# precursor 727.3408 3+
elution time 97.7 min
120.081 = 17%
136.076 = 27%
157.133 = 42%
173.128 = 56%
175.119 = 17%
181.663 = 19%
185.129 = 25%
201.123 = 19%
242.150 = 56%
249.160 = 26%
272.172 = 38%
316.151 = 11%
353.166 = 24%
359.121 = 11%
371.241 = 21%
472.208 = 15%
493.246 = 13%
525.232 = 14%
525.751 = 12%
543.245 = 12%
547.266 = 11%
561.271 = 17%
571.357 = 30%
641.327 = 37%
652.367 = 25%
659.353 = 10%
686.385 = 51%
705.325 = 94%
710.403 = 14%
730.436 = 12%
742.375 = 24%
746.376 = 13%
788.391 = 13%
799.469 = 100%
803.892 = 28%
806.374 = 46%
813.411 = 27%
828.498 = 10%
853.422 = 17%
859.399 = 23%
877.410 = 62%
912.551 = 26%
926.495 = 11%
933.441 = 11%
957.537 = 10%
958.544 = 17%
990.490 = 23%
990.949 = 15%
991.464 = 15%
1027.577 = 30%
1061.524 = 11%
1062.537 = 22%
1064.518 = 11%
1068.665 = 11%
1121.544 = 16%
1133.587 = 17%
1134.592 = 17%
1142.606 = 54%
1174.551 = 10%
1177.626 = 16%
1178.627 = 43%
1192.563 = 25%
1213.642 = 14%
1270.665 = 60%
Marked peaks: y1 +R at 175.119 | y5 at 710.403 | y9 at 1062.537 | y10 +A at 1133.587 | b2 +SL at 201.123 | b3 +D at 316.151 | a2 at 173.128 | imm(F) at 120.081 | y10+i at 1134.592
First choice: SLDC[+57.0215]VDDELAGSAHFVW[+3.9949]VR (35%)
Measured neutral mass: 2179.001 Da

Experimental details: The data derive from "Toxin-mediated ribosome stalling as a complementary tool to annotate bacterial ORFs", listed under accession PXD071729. The sample was prepared from Mycobacterium tuberculosis H37Rv. Protein digestion was performed with trypsin. What were the spectra measured on? Orbitrap Eclipse.